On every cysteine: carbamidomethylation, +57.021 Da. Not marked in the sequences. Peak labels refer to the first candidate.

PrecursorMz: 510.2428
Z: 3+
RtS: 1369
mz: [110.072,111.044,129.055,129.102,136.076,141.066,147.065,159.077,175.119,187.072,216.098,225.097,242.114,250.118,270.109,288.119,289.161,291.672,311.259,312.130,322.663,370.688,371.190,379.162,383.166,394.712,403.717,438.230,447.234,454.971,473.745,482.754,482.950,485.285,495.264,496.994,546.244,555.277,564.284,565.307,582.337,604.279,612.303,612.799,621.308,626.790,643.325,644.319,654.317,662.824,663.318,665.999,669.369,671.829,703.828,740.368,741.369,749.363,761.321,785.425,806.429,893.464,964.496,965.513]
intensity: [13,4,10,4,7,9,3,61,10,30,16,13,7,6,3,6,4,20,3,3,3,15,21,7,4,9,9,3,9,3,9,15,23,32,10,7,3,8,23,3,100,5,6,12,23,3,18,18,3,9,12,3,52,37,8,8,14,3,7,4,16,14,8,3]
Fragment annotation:
- 582.337: y5
- 159.077: a2
- 669.369: y6
- 671.829: y12++
- 485.285: y4
- 187.072: b2
- 564.284: y10++
- 621.308: y11++
- 291.672: y5++
- 216.098: int(TN)
- 806.429: y7
- 482.754: y9++
- 893.464: y8
- 110.072: imm(H)
- 225.097: int(SH)
- 663.318: y12-NH3++
- 175.119: y1
- 662.824: y12-H2O++
- 447.234: y8++
- 473.745: y9-H2O++
- 403.717: y7++
- 394.712: y7-H2O++
- 964.496: y9
- 555.277: y10-H2O++
- 379.162: int(TNY)
- 136.076: imm(Y)
- 288.119: b3
- 612.303: y11-H2O++
- 289.161: y2
- 383.166: int(ASHS)
- 312.130: int(SHS)
- 438.230: y8-H2O++
- 565.307: y5-NH3
- 270.109: b3-H2O
ID: DATNYASHSPPVNR
P(correct): 0.99
Next best: none in contention
Molecular formula: C64H97N21O23
Monoisotopic mass: 1527.7066 Da
Explained intensity: 71%
Bond coverage: 11 of 13
Source protein: AMSH-like protease (STAMBPL1, Q96FJ0)
Position in protein: 234-247
Organism: Homo sapiens
Order taken from the database: D1-A2, P11-V12

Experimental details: organism=Homo sapiens. Method used for fragmentation: HCD.